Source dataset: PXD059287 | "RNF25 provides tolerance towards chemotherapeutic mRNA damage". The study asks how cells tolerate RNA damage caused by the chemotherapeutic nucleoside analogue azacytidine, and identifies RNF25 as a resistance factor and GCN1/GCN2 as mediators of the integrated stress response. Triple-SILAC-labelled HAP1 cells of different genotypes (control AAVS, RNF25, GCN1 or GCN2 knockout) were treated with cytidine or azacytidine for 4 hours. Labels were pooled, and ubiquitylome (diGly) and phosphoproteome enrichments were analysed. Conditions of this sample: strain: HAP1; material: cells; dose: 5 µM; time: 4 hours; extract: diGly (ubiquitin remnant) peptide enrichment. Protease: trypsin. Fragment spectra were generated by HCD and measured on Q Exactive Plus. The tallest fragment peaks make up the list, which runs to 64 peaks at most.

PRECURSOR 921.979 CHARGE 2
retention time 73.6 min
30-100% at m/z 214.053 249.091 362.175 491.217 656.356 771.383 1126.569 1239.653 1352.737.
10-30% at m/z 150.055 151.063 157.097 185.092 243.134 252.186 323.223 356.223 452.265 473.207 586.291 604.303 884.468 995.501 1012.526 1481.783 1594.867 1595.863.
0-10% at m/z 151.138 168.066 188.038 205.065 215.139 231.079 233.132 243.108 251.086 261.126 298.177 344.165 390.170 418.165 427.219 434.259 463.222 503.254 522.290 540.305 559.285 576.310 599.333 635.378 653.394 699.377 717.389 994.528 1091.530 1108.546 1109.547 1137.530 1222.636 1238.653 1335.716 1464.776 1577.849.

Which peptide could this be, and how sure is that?
TM(+15.99)LELLNQLDGFEATK(+4.03), confident

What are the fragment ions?
151.138  y1
185.092  b2-64
215.139  int. LE-28
231.079  b2-18
233.132  int. M(+15.99)L-28
243.108  int. NQ
243.134  int. LE
249.091  b2
252.186  y2
261.126  int. M(+15.99)L
298.177  b3-64
323.223  y3
344.165  b3-18
362.175  b3
390.170  int. M(+15.99)LE
427.219  b4-64
434.259  y4-18
452.265  y4
463.222  a4
473.207  b4-18
491.217  b4
503.254  int. M(+15.99)LEL
540.305  b5-64
576.310  a5
586.291  b5-18
599.333  y5
604.303  b5
656.356  y6
699.377  b6-18
717.389  b6
771.383  y7
884.468  y8
995.501  y9-17
1012.526  y9
1109.547  y10-17
1126.569  y10
1222.636  y11-17
1239.653  y11
1335.716  y12-17
1352.737  y12
1481.783  y13
1577.849  y14-17
1594.867  y14
1595.863  y14 M+1

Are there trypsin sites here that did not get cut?
None present.

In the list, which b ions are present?
b2, b3, b4, b5 and b6.